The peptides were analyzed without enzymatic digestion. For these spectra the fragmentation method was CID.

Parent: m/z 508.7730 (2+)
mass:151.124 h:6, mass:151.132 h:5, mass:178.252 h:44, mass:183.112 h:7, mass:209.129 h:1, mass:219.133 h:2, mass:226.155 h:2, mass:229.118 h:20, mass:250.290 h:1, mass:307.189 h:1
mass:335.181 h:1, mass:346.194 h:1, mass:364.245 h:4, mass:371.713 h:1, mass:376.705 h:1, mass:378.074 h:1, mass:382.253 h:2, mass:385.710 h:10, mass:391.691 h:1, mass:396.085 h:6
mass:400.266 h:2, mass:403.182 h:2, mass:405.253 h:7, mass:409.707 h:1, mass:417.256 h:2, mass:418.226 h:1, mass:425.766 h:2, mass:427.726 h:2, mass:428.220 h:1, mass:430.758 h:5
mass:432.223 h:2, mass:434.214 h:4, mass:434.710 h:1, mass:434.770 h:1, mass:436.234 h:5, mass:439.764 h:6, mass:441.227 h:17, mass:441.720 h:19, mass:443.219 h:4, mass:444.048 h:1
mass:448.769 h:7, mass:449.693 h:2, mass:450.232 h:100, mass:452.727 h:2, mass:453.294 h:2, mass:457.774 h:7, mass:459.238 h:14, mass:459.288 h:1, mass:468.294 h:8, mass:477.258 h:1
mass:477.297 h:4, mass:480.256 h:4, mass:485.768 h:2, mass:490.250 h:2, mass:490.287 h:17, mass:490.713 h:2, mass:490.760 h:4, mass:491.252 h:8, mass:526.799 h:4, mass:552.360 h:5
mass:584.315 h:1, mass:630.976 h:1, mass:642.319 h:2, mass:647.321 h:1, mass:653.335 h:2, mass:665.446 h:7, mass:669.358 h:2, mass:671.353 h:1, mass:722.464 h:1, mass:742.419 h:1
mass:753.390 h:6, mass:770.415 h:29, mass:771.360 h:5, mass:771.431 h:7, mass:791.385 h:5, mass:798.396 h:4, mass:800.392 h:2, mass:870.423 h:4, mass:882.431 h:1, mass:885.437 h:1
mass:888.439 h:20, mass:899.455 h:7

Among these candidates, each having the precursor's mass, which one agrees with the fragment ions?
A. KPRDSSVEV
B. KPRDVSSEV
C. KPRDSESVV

A, i.e. KPRDSSVEV. Matching b and y ions: 11 for A, 8 for B and 8 for C.

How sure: 99%
Peaks accounted for:
| m/z | ion |
|---|---|
| 346.194 | y3+ |
| 791.385 | y7+ |
| 888.439 | y8+ |
| 226.155 | b2+ |
| 382.253 | b3+ |
| 584.315 | b5+ |
| 671.353 | b6+ |
| 770.415 | b7+ |
| 385.710 | b7++ |
| 899.455 | b8+ |
| 450.232 | b8++ |
| 229.118 | y2-H2O+ |
| 870.423 | y8-H2O+ |
| 209.129 | b2-NH3+ |
| 364.245 | b3-H2O+ |
| 480.256 | b4-NH3+ |
| 653.335 | b6-H2O+ |
| 753.390 | b7-NH3+ |
| 376.705 | b7-H2O++ |
| 882.431 | b8-NH3+ |
| 441.227 | b8-H2O++ |
| 441.720 | b8-NH3++ |
| 742.419 | a7+ |
| 403.182 | int(SSVE) |
| 642.319 | int(PRDSSV) |